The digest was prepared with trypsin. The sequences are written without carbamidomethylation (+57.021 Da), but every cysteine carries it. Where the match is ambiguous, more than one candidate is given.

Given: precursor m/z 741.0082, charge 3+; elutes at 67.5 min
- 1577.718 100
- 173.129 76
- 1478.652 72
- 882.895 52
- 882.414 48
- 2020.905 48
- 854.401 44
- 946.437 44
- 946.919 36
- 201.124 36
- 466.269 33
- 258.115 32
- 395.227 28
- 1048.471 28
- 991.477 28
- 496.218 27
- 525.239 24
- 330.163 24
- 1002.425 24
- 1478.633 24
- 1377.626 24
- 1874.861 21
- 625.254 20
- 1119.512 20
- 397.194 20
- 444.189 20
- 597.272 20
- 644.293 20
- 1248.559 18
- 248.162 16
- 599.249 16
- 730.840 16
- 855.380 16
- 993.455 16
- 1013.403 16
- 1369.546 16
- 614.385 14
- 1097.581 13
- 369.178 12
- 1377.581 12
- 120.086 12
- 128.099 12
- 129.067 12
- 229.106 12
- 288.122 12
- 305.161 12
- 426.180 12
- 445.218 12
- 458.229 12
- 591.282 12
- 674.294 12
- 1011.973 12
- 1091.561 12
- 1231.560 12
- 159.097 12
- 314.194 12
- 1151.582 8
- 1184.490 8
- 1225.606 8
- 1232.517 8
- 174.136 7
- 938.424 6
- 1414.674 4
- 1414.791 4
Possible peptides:
#1 SLEQWVTEEAGHLCDAFTK [0.99]
PTMs: only the fixed ones; Elemental formula: C97H145N25O33S; Monoisotopic mass: 2220.0157 Da; Mass error: -5.8 ppm; Matched intensity: 61%; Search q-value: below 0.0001; Observed mass: 2220.003 Da; Stretches of unproven order: S1-L2, L13-D15, T18-K19
Ions assigned: y14 1577.72 | a2 173.13 | y13 1478.65 | y15²⁺ 882.41 | y17 2020.91 | y7 854.40 | y16²⁺ 946.44 | b2 201.12 | y4 466.27 | y3 395.23 | y9 1048.47 | y8 991.48 | y8²⁺ 496.22 | b3 330.16 | y17-NH3²⁺ 1002.43 | y12 1377.63 | y16-NH3 1874.86 | y10 1119.51 | internal-EQW 444.19 | b5 644.29 | y11 1248.56 | y2 248.16 | y13-H2O²⁺ 730.84 | internal-AG 129.07 | internal-EQW-H2O 426.18 | b4 458.23 | y11-NH3 1231.56